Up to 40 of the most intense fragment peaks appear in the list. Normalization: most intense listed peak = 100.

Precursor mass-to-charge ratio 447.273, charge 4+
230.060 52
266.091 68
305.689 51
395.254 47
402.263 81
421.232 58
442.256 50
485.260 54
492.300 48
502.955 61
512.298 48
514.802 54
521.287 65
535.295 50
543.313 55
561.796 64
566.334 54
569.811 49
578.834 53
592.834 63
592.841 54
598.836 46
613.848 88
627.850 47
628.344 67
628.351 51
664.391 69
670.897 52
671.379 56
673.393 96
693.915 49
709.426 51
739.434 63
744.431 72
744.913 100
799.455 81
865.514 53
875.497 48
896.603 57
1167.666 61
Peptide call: KAVAASKERSGVSLAALK, probability 0.90
Intensity explained: 23%
Bond coverage: 5 of 17
Fragment matches:
673.393	y13²⁺
744.431	y15²⁺
664.391	y13-H2O²⁺
543.313	b11²⁺
592.841	b12²⁺
514.802	b10²⁺
628.351	b13-NH3²⁺ iso1
492.300	y10-H2O²⁺
627.850	b13-NH3²⁺

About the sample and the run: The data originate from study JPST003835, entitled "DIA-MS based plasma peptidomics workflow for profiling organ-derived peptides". Sample species: Mus musculus. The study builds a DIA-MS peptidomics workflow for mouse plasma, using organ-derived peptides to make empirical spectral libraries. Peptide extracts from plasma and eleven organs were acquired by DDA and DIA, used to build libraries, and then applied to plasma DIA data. Recorded for this sample: material: liver; extract: endogenous peptide extract. Keep in mind that nobody digested this sample with a protease before measuring it. The data come from timsTOF HT.